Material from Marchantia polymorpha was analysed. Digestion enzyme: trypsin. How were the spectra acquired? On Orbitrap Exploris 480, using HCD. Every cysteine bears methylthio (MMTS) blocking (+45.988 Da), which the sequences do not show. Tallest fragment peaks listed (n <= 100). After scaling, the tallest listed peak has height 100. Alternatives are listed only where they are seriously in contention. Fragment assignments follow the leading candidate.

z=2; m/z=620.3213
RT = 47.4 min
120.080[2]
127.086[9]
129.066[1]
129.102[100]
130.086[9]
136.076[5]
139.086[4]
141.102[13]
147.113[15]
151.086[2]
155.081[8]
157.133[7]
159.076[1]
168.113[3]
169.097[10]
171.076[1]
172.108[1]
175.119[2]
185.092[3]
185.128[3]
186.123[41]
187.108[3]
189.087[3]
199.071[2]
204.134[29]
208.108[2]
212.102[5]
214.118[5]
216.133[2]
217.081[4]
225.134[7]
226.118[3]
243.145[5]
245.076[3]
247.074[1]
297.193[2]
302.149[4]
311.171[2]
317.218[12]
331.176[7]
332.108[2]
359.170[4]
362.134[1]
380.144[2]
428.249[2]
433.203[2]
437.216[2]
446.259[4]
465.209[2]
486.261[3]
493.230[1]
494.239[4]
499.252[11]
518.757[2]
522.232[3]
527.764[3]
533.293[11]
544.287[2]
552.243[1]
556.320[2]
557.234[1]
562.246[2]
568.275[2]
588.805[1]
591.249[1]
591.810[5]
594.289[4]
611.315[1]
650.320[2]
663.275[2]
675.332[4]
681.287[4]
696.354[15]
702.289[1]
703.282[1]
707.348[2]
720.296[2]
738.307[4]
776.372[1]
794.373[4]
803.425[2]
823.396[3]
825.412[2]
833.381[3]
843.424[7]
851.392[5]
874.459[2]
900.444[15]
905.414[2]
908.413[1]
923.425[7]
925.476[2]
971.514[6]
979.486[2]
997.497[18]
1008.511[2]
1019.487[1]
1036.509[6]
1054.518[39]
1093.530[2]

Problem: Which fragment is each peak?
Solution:
| m/z | ion |
|---|---|
| 129.102 | y1-H2O |
| 186.123 | b2 |
| 1054.518 | y10 |
| 204.134 | y2 |
| 997.497 | y9 |
| 147.113 | y1 |
| 900.444 | y8 |
| 696.354 | y6 |
| 317.218 | y3 |
| 533.293 | y5 |
| 499.252 | y9^2 |
| 169.097 | b2-NH3 |
| 130.086 | y1-NH3 |
| 127.086 | int(GP-CO) |
| 155.081 | int(GP) |
| 923.425 | b9 |
| 843.424 | y7 |
| 225.134 | b3-H2O |
| 1036.509 | b10 |
| 591.810 | y11^2 |
| 243.145 | b3 |
| 136.076 | imm(Y) |
| 212.102 | int(GPG) |
| 217.081 | int(SE) |
| 359.170 | int(GPGF) |
| 681.287 | int(PGFYSE) |
| 302.149 | int(PGF) |
| 446.259 | y4 |
| 168.113 | b2-H2O |
| 226.118 | b3-NH3 |
| 189.087 | int(SE-CO) |
| 527.764 | y10^2 |
| 187.108 | y2-NH3 |
| 380.144 | int(YSE) |
| 465.209 | int(PGFY) |
| 707.348 | b7 |
| 120.080 | imm(F) |
| 518.757 | b10^2 |
| 544.287 | b6 |
| 1008.511 | a10 |
| 979.486 | y9-H2O |
| 199.071 | int(SE-H2O) |
| 905.414 | b9-H2O |
| 825.412 | y7-H2O |
| 1093.530 | b11 |
| 428.249 | y4-H2O |
| 493.230 | int(YSEI) |
| 611.315 | p-H2O^2 |
| 362.134 | int(YSE-H2O) |
| 776.372 | b8-H2O |
| 1019.487 | b10-NH3 |
| 552.243 | int(PGFYS) |

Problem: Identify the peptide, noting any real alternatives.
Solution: GKGPGFYSEIGK
P(correct): 0.99

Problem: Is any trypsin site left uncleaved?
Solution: 1, namely after K2.